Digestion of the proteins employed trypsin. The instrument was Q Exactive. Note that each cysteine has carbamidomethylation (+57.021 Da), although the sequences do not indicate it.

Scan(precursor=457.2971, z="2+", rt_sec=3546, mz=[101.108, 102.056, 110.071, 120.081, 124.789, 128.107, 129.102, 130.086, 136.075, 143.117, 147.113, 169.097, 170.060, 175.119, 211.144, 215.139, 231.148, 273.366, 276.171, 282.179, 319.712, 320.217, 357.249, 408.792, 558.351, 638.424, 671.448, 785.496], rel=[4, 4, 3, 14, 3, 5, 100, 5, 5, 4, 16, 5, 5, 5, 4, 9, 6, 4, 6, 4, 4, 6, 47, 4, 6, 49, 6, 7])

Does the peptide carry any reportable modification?
No, none.

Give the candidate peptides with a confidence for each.
KFPALPLK - 95%

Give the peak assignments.
y1 147.113; y3 357.249; y6 638.424; y6²⁺ 319.712; y7 785.496; b2 276.171; y1-H2O 129.102; y1-NH3 130.086; a1 101.108; internal PA 169.097; internal LP 211.144; internal PAL 282.179; imm(F) 120.081

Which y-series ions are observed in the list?
y1, y3, y6 and y7.

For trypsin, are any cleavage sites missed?
1, C-terminal to K1.